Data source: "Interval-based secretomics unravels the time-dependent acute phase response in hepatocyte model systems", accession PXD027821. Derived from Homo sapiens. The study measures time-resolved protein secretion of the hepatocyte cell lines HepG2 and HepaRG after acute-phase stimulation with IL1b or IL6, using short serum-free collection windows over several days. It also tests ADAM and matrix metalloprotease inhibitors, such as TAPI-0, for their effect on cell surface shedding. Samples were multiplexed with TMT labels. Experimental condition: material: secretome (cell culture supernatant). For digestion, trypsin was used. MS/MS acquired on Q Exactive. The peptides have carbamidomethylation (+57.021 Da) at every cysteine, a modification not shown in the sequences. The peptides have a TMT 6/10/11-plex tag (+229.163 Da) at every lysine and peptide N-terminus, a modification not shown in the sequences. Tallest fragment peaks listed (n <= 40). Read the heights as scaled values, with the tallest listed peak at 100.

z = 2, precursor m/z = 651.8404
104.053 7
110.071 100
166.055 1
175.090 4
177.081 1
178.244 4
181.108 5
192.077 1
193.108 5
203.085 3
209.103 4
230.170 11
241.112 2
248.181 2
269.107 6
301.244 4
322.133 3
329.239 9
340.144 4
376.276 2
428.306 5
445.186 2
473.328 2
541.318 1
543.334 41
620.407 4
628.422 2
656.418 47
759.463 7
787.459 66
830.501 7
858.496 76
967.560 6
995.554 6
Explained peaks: 445.19: y4; 329.24: b1 +V; 428.31: b2 +V; 543.33: b3 +D; 656.42: b4 +L; 787.46: b5 +M; 858.50: b6 +A; 995.55: b7 +H; 301.24: a1; 628.42: a4; 759.46: a5; 830.50: a6; 967.56: a7; 175.09: internal MA-CO; 181.11: internal AH-CO; 203.09: internal MA; 209.10: internal AH; 241.11: internal HM-CO; 269.11: internal HM; 340.14: internal MAH; 104.05: imm M; 110.07: imm H; 230.17: intact tag
Peptide: VVDLMAHMAS
Confidence: 0.99
Lower-ranked matches: none in contention
PTMs: only the fixed ones
Backbone bonds with an ion: 7 of 9
From protein: Glyceraldehyde-3-phosphate dehydrogenase (GAPDH, P04406)
Protein positions: 324-333
Precursor neutral mass: 1301.666 Da
Peptide ends: one end was not made by the enzyme
Order taken from the database: M8-S10